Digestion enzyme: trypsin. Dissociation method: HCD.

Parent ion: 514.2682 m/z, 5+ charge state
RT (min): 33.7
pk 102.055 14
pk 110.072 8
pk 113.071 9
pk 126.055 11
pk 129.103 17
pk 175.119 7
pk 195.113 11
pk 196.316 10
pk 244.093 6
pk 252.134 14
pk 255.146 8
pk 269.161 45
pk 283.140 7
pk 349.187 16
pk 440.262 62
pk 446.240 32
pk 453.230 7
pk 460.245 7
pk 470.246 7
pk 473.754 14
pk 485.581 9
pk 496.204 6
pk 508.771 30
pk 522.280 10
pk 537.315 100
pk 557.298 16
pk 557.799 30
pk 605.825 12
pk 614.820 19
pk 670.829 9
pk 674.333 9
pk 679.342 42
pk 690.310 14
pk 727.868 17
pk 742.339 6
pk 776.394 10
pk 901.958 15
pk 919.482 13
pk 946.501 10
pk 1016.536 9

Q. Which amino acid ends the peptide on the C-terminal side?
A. R = arginine.

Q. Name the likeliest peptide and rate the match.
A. KKPPPPDADPANEPPPPGPMPPAPR
Certainty: near certain

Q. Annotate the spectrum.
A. y1 (175.119) | y4 (440.262) | y5 (537.315) | y5^2+ (269.161) | y9 (919.482) | y9^2+ (460.245) | y10 (1016.536) | y10^2+ (508.771) | y11^2+ (557.298) | y12^2+ (605.825) | b2^2+ (129.103) | b9 (946.501) | b9^2+ (473.754) | b10^2+ (522.280) | b11^2+ (557.799) | b12^2+ (614.820) | b13^2+ (679.342) | b13^3+ (453.230) | b14^2+ (727.868) | b14^3+ (485.581) | b15^2+ (776.394) | b18^2+ (901.958) | y2-NH3 (255.146) | b13-NH3^2+ (670.829) | internal PP (195.113) | internal NE (244.093) | internal PPG (252.134) | internal PAN (283.140) | internal PPPG (349.187) | internal PPPPG (446.240) | internal PPDAD (496.204) | Imm-E (102.055)

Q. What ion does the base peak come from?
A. The ion y5 accounts for m/z 537.315: the last 5 residues (PPAPR), charge 1+.

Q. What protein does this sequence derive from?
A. OTU domain-containing protein 5 (OTUD5, Q96G74), residues 7 to 31.